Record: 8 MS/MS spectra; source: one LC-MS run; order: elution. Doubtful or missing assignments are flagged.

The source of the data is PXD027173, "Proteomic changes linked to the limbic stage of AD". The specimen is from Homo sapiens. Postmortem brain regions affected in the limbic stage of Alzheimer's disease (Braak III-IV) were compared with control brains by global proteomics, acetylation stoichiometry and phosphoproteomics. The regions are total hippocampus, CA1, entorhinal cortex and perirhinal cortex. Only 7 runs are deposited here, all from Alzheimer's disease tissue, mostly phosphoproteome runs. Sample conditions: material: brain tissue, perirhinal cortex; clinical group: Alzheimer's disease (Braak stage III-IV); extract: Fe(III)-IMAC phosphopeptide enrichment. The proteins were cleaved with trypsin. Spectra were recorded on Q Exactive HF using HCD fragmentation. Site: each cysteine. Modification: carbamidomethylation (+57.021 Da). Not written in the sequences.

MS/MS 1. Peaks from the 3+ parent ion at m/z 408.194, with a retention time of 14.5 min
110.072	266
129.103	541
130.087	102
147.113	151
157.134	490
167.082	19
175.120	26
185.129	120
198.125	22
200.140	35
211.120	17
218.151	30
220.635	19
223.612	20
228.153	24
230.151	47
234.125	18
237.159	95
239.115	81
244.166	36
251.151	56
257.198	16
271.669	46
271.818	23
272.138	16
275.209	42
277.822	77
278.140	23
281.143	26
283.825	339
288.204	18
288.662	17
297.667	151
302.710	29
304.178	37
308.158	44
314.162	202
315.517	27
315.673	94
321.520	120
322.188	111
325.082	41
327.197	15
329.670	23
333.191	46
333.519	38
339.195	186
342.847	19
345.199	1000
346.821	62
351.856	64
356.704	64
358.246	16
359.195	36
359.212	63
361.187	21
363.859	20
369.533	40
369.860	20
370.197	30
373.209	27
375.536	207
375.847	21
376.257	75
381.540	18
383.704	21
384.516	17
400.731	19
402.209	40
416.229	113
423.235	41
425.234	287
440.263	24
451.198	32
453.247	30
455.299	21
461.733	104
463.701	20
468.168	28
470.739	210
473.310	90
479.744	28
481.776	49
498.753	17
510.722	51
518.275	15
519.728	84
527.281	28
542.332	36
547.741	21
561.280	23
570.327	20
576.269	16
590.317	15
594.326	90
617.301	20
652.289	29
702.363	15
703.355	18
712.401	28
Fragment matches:
m/z 147.113: y1
m/z 275.209: y2
m/z 376.257: y3
m/z 473.310: y4
m/z 237.159: y4^2
m/z 451.198: y7^2
m/z 519.728: y8^2
m/z 346.821: y8^3
m/z 576.269: y9^2
m/z 384.516: y9^3
m/z 185.129: b2
m/z 322.188: b3
m/z 423.235: b4
m/z 129.103: y1-H2O
m/z 130.087: y1-NH3
m/z 257.198: y2-H2O
m/z 358.246: y3-H2O
m/z 455.299: y4-H2O
m/z 228.153: y4-H2O^2
m/z 542.332: y5-H3PO4
m/z 271.669: y5-H3PO4^2
m/z 702.363: y6-H3PO4
m/z 402.209: y7-H3PO4^2
m/z 470.739: y8-H3PO4^2
m/z 510.722: y8-H2O^2
m/z 527.281: y9-H3PO4^2
m/z 304.178: b3-H2O
m/z 652.289: b6-H3PO4
m/z 157.134: a2
m/z 375.536: p-H3PO4^3
m/z 110.072: H immonium
Rank 1: ALHTCS[Phospho]PTKK
Certainty: 99%
Residues whose order the peaks leave open: C5-S6

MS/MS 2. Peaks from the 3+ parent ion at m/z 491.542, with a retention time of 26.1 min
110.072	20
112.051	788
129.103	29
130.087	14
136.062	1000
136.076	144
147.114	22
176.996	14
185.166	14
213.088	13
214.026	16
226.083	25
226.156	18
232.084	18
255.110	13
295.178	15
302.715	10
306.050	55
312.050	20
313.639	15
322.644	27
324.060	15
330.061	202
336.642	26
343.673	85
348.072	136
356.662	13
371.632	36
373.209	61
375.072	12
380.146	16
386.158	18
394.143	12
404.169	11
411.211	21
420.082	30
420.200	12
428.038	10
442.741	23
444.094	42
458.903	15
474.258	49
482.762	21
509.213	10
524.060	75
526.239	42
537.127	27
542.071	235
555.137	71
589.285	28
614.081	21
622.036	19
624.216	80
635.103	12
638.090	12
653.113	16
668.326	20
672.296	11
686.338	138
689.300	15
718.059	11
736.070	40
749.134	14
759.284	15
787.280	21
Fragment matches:
m/z 147.114: y1
m/z 373.209: y3
m/z 474.258: y4
m/z 589.285: y5
m/z 686.338: y6
m/z 343.673: y6^2
m/z 624.216: b5
m/z 787.280: b6
m/z 394.143: b6^2
m/z 129.103: y1-H2O
m/z 130.087: y1-NH3
m/z 668.326: y6-H2O
m/z 411.211: b4-H3PO4
m/z 526.239: b5-H3PO4
m/z 689.300: b6-H3PO4
m/z 759.284: a6
m/z 136.076: Y immonium
Rank 1: GRS[Phospho]QDYPDTPEK
Certainty: 99%
Residues whose order the peaks leave open: G1-D5, P10-E11

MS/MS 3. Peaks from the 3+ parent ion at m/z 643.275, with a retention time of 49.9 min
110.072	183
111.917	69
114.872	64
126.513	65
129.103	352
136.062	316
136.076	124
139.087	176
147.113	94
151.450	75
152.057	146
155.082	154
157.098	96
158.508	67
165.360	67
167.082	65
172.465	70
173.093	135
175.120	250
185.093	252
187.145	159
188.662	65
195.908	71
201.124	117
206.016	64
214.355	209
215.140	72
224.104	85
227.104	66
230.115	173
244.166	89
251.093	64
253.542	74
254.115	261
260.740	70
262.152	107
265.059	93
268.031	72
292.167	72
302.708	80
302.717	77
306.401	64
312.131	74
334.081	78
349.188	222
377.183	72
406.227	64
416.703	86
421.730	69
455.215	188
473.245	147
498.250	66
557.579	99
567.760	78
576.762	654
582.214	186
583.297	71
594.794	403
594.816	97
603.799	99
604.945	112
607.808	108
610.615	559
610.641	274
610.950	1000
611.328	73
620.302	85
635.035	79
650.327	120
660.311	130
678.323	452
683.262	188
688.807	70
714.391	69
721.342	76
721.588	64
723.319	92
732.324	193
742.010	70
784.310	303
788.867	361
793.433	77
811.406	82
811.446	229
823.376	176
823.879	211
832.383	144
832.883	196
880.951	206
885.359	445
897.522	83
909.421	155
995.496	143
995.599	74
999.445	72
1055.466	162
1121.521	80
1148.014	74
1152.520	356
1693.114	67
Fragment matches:
m/z 175.120: y1
m/z 262.152: y2
m/z 582.214: y4
m/z 683.262: y5
m/z 784.310: y6
m/z 885.359: y7
m/z 1055.466: y9
m/z 1152.520: y10
m/z 576.762: y10^2
m/z 688.807: y12^2
m/z 732.324: y13^2
m/z 788.867: y14^2
m/z 832.383: y15^2
m/z 265.059: b2
m/z 567.760: y10-H2O^2
m/z 723.319: y13-H2O^2
m/z 823.376: y15-H2O^2
m/z 167.082: b2-H3PO4
m/z 254.115: b3-H3PO4
m/z 334.081: b3-H2O
m/z 678.323: b7-H3PO4
m/z 416.703: b9-H3PO4^2
m/z 473.245: b10-H3PO4^2
m/z 610.615: p-H3PO4^3
m/z 312.131: internal SSH
m/z 110.072: H immonium
m/z 610.950: p-H3PO4^3 isotope
m/z 823.879: y15-H2O^2 isotope
m/z 832.883: y15^2 isotope
Rank 1: S[Phospho]PSLSSHPGLTTTCCSR
Certainty: 70%
Runners-up: SPS[Phospho]LSSHPGLTTTCCSR (confidence 30%)

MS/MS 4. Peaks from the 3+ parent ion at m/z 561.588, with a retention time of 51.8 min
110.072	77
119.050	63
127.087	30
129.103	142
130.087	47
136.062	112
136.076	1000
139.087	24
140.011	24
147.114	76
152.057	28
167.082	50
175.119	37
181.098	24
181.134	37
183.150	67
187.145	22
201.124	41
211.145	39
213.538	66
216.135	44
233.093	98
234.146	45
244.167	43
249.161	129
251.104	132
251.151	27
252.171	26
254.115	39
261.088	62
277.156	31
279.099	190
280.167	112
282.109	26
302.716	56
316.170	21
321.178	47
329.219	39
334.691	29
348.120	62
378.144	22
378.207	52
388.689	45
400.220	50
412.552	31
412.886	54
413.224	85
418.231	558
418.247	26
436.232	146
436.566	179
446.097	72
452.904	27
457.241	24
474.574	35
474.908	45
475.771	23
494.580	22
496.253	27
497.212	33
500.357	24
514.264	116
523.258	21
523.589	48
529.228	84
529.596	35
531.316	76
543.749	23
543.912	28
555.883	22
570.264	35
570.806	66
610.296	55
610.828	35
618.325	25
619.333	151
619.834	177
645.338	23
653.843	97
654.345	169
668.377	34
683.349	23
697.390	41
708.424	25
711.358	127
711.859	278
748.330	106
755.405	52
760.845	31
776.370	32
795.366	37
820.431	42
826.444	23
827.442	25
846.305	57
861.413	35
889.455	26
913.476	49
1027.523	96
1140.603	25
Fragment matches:
m/z 147.114: y1
m/z 234.146: y2
m/z 321.178: y3
m/z 418.231: y4
m/z 531.316: y5
m/z 668.377: y6
m/z 334.691: y6^2
m/z 755.405: y7
m/z 378.207: y7^2
m/z 826.444: y8
m/z 913.476: y9
m/z 457.241: y9^2
m/z 1027.523: y10
m/z 514.264: y10^2
m/z 1140.603: y11
m/z 570.806: y11^2
m/z 619.333: y12^2
m/z 413.224: y12^3
m/z 279.099: b2
m/z 446.097: b3
m/z 129.103: y1-H2O
m/z 130.087: y1-NH3
m/z 216.135: y2-H2O
m/z 400.220: y4-H2O
m/z 653.843: y13-H3PO4^2
m/z 711.358: y14-H3PO4^2
m/z 261.088: b2-H2O
m/z 348.120: b3-H3PO4
m/z 251.104: a2
m/z 183.150: internal PI-CO
m/z 211.145: internal PI
m/z 251.151: internal HI
m/z 378.144: internal S[Phospho]PI
m/z 110.072: H immonium
m/z 136.076: Y immonium
m/z 619.834: y12^2 isotope
Rank 1: YDS[Phospho]PINSASHIPSSK
Certainty: 99%
Residues whose order the peaks leave open: Y1-D2

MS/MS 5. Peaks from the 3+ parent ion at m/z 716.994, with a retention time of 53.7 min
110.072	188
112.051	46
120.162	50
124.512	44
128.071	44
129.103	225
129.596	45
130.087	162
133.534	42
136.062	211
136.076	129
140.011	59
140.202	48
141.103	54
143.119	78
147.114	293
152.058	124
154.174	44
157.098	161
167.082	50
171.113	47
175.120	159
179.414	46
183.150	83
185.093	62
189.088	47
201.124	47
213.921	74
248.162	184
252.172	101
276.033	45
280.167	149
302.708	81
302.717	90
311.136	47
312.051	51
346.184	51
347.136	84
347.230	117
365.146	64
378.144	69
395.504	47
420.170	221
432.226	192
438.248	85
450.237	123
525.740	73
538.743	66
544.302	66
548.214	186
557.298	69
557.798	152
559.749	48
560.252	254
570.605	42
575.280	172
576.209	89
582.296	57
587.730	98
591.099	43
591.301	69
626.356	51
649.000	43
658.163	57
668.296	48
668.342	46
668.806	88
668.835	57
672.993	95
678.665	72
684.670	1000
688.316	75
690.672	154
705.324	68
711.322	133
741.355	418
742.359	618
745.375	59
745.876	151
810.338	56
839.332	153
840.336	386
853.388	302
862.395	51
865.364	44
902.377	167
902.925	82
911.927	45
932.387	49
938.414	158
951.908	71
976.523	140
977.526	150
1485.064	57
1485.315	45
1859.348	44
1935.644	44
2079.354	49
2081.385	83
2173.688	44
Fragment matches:
m/z 147.114: y1
m/z 248.162: y2
m/z 347.230: y3
m/z 591.301: y5
m/z 185.093: b2
m/z 438.248: b4
m/z 432.226: b9^2
m/z 976.523: b10
m/z 557.298: b11^2
m/z 129.103: y1-H2O
m/z 130.087: y1-NH3
m/z 688.316: y6-H2O
m/z 938.414: y8-H3PO4
m/z 167.082: b2-H2O
m/z 157.098: a2
m/z 711.322: p-NH3^3
m/z 110.072: H immonium
m/z 136.076: Y immonium
m/z 977.526: b10 isotope
Rank 1: SPPRPSPGSLHYS[Phospho]DEDVTK
Certainty: 98%
Residues whose order the peaks leave open: S1-P2, P3-R4, P5-S9, Y12-D14, E15-D16

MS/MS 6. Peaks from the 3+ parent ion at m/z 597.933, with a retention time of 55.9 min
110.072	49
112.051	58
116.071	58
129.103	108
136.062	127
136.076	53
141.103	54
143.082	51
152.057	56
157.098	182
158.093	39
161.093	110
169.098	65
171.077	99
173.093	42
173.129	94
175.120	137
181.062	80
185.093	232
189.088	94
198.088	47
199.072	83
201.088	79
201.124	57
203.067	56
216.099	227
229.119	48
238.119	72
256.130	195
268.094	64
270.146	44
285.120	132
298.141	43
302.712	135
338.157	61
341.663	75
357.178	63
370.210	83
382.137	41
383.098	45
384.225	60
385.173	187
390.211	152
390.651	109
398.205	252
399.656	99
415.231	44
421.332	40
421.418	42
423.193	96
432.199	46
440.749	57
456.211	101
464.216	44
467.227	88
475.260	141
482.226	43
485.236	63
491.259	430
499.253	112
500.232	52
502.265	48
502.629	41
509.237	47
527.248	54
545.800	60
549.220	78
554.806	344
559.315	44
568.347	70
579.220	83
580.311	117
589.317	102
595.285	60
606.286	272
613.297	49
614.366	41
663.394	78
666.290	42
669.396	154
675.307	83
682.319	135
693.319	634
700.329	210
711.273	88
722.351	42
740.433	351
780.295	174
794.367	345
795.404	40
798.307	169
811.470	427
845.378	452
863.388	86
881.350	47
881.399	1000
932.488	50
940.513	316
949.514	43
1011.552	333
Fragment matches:
m/z 175.120: y1
m/z 390.211: y3
m/z 491.259: y4
m/z 606.286: y5
m/z 693.319: y6
m/z 794.367: y7
m/z 881.399: y8
m/z 216.099: b2
m/z 383.098: b3
m/z 711.273: b6
m/z 798.307: b7
m/z 158.093: y1-NH3
m/z 675.307: y6-H2O
m/z 338.157: y6-H2O^2
m/z 863.388: y8-H2O
m/z 432.199: y8-H2O^2
m/z 198.088: b2-H2O
m/z 199.072: b2-NH3
m/z 285.120: b3-H3PO4
m/z 398.205: b4-H3PO4
m/z 499.253: b5-H3PO4
m/z 579.220: b5-H2O
m/z 613.297: b6-H3PO4
m/z 700.329: b7-H3PO4
m/z 780.295: b7-H2O
m/z 382.137: internal S[Phospho]LT
Rank 1: SQS[Phospho]LTNSLSTSDTSQR
Certainty: 95%
Residues whose order the peaks leave open: S1-Q2, L4-N6, S14-Q15

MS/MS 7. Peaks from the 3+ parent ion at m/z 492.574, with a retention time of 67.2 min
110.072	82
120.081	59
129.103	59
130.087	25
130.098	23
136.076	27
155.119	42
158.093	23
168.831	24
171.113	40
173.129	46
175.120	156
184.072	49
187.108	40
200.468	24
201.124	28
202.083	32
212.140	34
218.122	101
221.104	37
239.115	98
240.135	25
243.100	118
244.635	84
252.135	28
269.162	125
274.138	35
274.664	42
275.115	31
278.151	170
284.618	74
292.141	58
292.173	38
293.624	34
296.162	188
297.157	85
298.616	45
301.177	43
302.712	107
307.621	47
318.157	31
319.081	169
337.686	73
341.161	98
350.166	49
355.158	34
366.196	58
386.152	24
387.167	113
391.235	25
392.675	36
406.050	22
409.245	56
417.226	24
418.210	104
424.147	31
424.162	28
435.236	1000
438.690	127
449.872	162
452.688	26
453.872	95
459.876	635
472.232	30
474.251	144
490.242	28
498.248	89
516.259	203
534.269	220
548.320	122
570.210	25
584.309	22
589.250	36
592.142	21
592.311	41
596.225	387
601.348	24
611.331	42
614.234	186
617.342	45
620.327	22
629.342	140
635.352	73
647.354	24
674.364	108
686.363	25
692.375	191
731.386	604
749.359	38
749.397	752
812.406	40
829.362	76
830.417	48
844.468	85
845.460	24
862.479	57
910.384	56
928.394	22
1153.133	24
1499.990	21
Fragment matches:
m/z 175.120: y1
m/z 435.236: y3
m/z 218.122: y3^2
m/z 548.320: y4
m/z 274.664: y4^2
m/z 635.352: y5
m/z 692.375: y6
m/z 749.397: y7
m/z 862.479: y8
m/z 319.081: b2
m/z 614.234: b5
m/z 307.621: b5^2
m/z 392.675: b7^2
m/z 928.394: b9
m/z 158.093: y1-NH3
m/z 417.226: y3-H2O
m/z 418.210: y3-NH3
m/z 617.342: y5-H2O
m/z 674.364: y6-H2O
m/z 337.686: y6-H2O^2
m/z 731.386: y7-H2O
m/z 366.196: y7-H2O^2
m/z 844.468: y8-H2O
m/z 845.460: y8-NH3
m/z 221.104: b2-H3PO4
m/z 318.157: b3-H3PO4
m/z 516.259: b5-H3PO4
m/z 596.225: b5-H2O
m/z 298.616: b5-H2O^2
m/z 629.342: b6-H3PO4
m/z 355.158: b6-H2O^2
m/z 686.363: b7-H3PO4
m/z 830.417: b9-H3PO4
m/z 910.384: b9-H2O
m/z 171.113: internal IG
m/z 173.129: internal SL-CO
m/z 184.072: internal GGS-H2O
m/z 201.124: internal SL
m/z 202.083: internal GGS
m/z 278.151: internal PPT-H2O
m/z 296.162: internal PPT
m/z 409.245: internal PPTI
m/z 110.072: H immonium
m/z 136.076: Y immonium
Rank 1: HT[Phospho]PPTIGGSLPYR
Certainty: 98%
Residues whose order the peaks leave open: H1-T2, P3-T5, P11-Y12

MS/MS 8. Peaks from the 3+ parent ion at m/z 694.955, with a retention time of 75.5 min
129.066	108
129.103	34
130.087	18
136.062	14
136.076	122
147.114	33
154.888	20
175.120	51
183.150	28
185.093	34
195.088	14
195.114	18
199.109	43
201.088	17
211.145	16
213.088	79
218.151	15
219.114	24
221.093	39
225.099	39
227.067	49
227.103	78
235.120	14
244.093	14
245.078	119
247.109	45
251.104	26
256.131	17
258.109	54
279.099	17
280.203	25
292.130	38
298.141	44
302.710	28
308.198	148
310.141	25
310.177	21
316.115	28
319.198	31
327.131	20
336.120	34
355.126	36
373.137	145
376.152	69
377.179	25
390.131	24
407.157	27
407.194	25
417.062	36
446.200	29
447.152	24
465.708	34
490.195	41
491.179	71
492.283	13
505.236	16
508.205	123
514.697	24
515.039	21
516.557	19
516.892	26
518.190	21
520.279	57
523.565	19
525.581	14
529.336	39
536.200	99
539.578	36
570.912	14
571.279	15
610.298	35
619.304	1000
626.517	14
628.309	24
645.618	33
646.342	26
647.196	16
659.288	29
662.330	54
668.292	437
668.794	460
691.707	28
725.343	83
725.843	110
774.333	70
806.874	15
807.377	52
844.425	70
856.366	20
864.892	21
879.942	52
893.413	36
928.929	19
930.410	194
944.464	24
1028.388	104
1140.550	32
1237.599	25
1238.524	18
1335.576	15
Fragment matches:
m/z 175.120: y1
m/z 377.179: y3
m/z 1028.388: y8
m/z 514.697: y8^2
m/z 1238.524: y10
m/z 1335.576: y11
m/z 668.292: y11^2
m/z 774.333: y13^2
m/z 129.066: b2
m/z 258.109: b3
m/z 373.137: b4
m/z 536.200: b5
m/z 446.200: y4-H3PO4
m/z 930.410: y8-H3PO4
m/z 465.708: y8-H3PO4^2
m/z 1140.550: y10-H3PO4
m/z 1237.599: y11-H3PO4
m/z 619.304: y11-H3PO4^2
m/z 659.288: y11-H2O^2
m/z 725.343: y13-H3PO4^2
m/z 806.874: y14-H3PO4^2
m/z 355.126: b4-H2O
m/z 518.190: b5-H2O
m/z 508.205: a5
m/z 183.150: internal PI-CO
m/z 185.093: internal PD-CO
m/z 195.114: internal PP
m/z 201.088: internal AE
m/z 211.145: internal PI
m/z 213.088: internal PD
m/z 225.099: internal HS
m/z 227.067: internal ED-H2O
m/z 235.120: internal PH
m/z 245.078: internal ED
m/z 251.104: internal SY
m/z 279.099: internal DY
m/z 308.198: internal PPI
m/z 310.141: internal PDP
m/z 316.115: internal AED
m/z 376.152: internal DYP
m/z 407.194: internal PDPP
m/z 491.179: internal DYPD
m/z 520.279: internal PDPPI
m/z 136.076: Y immonium
m/z 668.794: y11^2 isotope
m/z 725.843: y13-H3PO4^2 isotope
Rank 1: GAEDYPDPPIPHSYS[Phospho]SDR
Certainty: 55%
Runners-up: GAEDYPDPPIPHS[Phospho]YSSDR (confidence 40%)